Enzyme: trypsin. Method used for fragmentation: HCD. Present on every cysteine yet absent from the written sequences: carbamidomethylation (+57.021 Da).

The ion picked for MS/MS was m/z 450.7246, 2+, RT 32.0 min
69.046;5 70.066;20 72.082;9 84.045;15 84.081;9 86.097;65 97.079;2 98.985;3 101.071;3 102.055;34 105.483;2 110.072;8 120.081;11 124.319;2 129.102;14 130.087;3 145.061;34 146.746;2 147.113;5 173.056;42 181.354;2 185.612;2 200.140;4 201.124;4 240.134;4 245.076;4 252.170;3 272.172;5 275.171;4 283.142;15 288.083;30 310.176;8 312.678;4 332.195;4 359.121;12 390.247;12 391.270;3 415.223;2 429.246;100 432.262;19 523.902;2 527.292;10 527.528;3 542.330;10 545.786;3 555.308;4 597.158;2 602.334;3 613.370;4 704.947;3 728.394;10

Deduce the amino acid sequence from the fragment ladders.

Precursor: m/z 450.7246; charge: 2+; neutral mass: 899.435 Da.

Reading from the C-terminal end, the y series starts at water plus a proton (19.018):
y1 147.113: +128.095 = K
y2 275.171: +128.058 = Q
y3 332.195: +57.024 = G
y4 429.246: +97.051 = P
y5 542.330: +113.084 = L/I
y6 613.370: +71.040 = A
y7 728.394: +115.024 = D
Final y -> MH+: 172.05 = possibly D + G

The b-ion series, read from the N-terminus, with a start of 1.007 (one proton):
b? 173.056: +172.049 = possibly D + G
b? 288.083: +115.027 = D
b? 359.121: +71.038 = A

The steps fix (172.049 Da)DALPGQK, where a mass stands for residues that they leave open. Any L could be I.

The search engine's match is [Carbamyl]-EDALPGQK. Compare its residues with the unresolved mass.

[Carbamyl]-E accounts for the 172.049 gap (calc. 172.048).
The whole peptide comes to 899.435 Da, against 899.435 measured.

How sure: 99%
Fragment ions:
147.113,y1
275.171,y2
332.195,y3
429.246,y4
542.330,y5
613.370,y6
728.394,y7
173.056,b1
288.083,b2
359.121,b3
129.102,y1-H2O
130.087,y1-NH3
145.061,a1
283.142,internal-PGQ
70.066,immonium P
84.045,immonium E-H2O
84.081,immonium K-NH3
86.097,immonium L/I
101.071,immonium Q
102.055,immonium E